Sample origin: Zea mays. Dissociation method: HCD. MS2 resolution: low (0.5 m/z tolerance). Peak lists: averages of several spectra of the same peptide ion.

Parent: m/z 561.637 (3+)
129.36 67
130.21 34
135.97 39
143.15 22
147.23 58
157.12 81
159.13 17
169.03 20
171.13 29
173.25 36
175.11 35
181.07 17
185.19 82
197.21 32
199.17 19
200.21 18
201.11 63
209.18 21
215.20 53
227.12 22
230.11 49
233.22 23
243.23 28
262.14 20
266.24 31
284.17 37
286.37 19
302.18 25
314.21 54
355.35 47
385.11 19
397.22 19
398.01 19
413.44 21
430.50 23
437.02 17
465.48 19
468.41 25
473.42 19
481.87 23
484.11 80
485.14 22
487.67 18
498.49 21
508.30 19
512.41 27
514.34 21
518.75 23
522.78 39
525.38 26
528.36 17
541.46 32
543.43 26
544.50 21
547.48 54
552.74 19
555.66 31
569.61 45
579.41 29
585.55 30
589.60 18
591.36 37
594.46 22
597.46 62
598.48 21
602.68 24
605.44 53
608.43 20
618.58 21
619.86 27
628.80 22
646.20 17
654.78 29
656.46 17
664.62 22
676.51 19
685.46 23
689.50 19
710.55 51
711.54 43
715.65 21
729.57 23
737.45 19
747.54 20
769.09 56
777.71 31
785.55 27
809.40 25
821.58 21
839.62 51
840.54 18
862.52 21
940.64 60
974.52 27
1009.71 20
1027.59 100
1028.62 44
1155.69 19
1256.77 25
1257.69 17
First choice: IAEITQSTEIIEAHK
Probability: 0.99
Theoretical neutral mass: 1681.8887 Da
Stretches of unproven order: I11-E12
Explained peaks: 1027.59 is y9, 185.19 is b2, 597.46 is y5, 940.64 is y8, 147.23 is y1, 769.09 is b14^2, 314.21 is b3, 839.62 is y7, 710.55 is y6, 355.35 is y3, 1028.62 is y9+i, 284.17 is y2, 555.66 is parent-H2O^3, 266.24 is y2-H2O, 579.41 is y5-H2O, 785.55 is y14^2, 1256.77 is y11, 685.46 is y12^2, 598.48 is y5+i, 514.34 is y9^2, 1155.69 is y10, 286.37 is a3, 840.54 is y7+i, 528.36 is b5, 1257.69 is y11+i, 656.46 is b6